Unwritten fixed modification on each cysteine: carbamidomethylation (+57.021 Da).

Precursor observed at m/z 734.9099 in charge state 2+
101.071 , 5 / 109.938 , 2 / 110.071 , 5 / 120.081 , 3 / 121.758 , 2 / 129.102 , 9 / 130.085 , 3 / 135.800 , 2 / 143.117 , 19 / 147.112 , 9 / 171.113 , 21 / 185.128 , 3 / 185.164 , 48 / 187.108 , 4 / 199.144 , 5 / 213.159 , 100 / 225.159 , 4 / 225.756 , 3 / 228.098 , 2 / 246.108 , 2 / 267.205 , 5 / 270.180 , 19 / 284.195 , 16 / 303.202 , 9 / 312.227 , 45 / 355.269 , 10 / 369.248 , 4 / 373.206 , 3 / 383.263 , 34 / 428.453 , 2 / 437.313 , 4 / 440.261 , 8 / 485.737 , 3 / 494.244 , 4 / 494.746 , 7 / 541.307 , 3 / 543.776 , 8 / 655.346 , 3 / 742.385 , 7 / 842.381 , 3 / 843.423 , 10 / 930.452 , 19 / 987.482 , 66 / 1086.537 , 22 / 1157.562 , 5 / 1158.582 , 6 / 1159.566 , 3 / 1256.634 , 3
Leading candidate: LVVAVGSTSNTHGVK - 99%
Modified residues: none
Formula: C63H109N19O21
Monoisotopic mass: 1467.8045 Da
Error: +0.5 ppm
Bonds covered: 12 of 14
Source protein: NADH:ubiquinone reductase (non-electrogenic) (DASC09_010990, A0AAV5QGC4)
Location: 261-275
Neutral mass: 1467.805 Da
Interpreted peaks: 110.071 -> imm(H), 129.102 -> y1-H2O, 130.085 -> y1-NH3, 143.117 -> internal-VA-CO, 147.112 -> y1, 171.113 -> internal-VA, 185.164 -> a2, 199.144 -> internal-VV, 213.159 -> b2, 228.098 -> internal-GST-H2O, 246.108 -> internal-GST, 270.180 -> internal-VVA, 303.202 -> y3, 312.227 -> b3, 355.269 -> a4, 369.248 -> internal-VVAV, 383.263 -> b4, 440.261 -> y4, 485.737 -> y10-NH3++, 494.244 -> y10++, 541.307 -> y5, 543.776 -> y11++, 655.346 -> y6, 742.385 -> y7, 843.423 -> y8, 930.452 -> y9, 987.482 -> y10, 1086.537 -> y11

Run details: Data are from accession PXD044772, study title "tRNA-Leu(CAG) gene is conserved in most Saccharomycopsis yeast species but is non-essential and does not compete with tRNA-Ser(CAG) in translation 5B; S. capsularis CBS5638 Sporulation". The sample was prepared from Saccharomycopsis capsularis. Proteins were cut into peptides with trypsin. Mass spectrometer used: Q Exactive. Fragment peaks have been charge-reduced to 1+ wherever their charge could be determined.